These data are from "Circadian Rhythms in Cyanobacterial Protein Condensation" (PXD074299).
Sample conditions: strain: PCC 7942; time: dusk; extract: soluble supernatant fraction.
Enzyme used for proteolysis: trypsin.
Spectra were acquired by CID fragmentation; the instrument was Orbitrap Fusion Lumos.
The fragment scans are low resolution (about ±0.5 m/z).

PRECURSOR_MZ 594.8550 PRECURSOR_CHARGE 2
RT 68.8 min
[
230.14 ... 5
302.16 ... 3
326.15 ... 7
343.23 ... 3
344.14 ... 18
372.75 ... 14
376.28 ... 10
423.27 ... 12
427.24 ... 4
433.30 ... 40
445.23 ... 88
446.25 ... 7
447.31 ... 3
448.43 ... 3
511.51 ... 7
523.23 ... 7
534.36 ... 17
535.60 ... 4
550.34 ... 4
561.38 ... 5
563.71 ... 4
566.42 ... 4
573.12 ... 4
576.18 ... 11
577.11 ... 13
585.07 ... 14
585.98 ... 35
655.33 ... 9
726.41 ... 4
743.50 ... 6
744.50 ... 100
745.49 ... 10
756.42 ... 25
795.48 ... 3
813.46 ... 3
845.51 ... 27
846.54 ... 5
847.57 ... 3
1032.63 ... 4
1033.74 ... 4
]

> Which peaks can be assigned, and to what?
376.28: y1 +K(tmt), 433.30: y2 +G, 534.36: y3 +T, 744.50: y5 +PL, 372.75: y5^2+, 845.51: y6 +T, 423.27: y6^2+, 523.23: y8^2+ +SI, 344.14: b3 +(ac)-TSI, 445.23: b4 +T, 655.33: b6 +PL, 756.42: b7 +T, 813.46: b8 +G, 726.41: y5-H2O, 326.15: b3-H2O, 427.24: b4-H2O, 795.48: b8-H2O, 585.98: precursor-H2O^2+, 446.25: b4 M+1, 745.49: y5 M+1, 846.54: y6 M+1

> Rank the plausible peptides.
(ac)-TSITPLTGK(tmt) [very strong, 99%]

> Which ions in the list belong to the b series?
b3, b4, b6, b7 and b8.

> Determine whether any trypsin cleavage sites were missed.
Zero.

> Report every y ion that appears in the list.
y1, y2, y3, y5, y6 and y8.

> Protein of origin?
Transcriptional regulator AbrB (Synpcc7942_1969, Q31LS0), residues 2 to 10.